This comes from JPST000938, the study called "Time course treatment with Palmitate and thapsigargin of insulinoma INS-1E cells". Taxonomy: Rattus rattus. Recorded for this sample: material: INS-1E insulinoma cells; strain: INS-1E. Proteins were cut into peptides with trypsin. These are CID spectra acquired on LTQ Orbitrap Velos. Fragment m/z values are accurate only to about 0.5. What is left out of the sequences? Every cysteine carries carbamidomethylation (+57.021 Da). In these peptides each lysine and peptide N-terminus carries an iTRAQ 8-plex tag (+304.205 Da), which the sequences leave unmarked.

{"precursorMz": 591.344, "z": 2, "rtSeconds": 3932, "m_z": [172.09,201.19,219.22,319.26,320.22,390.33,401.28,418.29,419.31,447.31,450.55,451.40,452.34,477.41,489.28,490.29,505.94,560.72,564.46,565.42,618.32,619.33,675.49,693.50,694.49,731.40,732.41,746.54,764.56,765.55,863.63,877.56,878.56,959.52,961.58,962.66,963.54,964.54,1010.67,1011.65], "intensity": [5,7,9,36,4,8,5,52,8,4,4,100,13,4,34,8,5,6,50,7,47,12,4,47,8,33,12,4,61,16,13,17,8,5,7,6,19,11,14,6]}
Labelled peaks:
- 451.40: y3
- 564.46: y4
- 693.50: y5
- 764.56: y6
- 418.29: b1
- 489.28: b2
- 618.32: b3
- 731.40: b4
- 675.49: y5-H2O
- 746.54: y6-H2O
- 390.33: a1
- 419.31: b1 M+1
- 452.34: y3 M+1
- 490.29: b2 M+1
- 565.42: y4 M+1
- 619.33: b3 M+1
- 694.49: y5 M+1
- 732.41: b4 M+1
- 765.55: y6 M+1
Top candidate: LAELFER 0.95
Modified residues: only the fixed ones
Molecular formula: C47[13C]7H88N13[15N]O15
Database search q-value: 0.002